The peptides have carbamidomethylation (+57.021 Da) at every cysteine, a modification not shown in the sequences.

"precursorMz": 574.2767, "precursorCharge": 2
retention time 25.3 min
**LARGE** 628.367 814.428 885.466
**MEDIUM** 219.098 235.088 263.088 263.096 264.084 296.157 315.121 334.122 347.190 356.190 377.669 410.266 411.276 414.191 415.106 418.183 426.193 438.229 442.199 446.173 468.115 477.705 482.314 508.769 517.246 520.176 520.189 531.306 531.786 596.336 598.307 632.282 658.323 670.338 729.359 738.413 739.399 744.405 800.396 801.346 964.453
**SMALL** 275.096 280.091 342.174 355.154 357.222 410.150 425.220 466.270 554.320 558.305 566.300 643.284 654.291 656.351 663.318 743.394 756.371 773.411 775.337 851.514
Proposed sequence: MMAADPALKAE (confident)
Modifications: none
Formula: C48H82N12O16S2
Mass error: -2.2 ppm
Intensity explained: 36%
Source protein: Peptidase, M14 family (CCNA_00313, A0A0H3C5L8)
Position in protein: 555-565
Organism: Caulobacter vibrioides
Cleavage: one end was not made by the enzyme
Matched peaks: 219.098 is y_2, 263.088 is b_2, 334.122 is b_3, 347.190 is y_3, 520.189 is b_5, 531.306 is y_5, 628.367 is y_6, 743.394 is y_7, 814.428 is y_8, 885.466 is y_9

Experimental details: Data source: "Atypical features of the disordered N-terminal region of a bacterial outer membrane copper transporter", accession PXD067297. Sample: Caulobacter vibrioides NA1000. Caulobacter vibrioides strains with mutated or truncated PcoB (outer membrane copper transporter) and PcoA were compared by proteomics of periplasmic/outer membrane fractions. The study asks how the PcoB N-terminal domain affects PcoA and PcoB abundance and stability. Sample conditions: strain: NA1000; medium: PYE. Enzyme: trypsin. The instrument used was timsTOF Pro.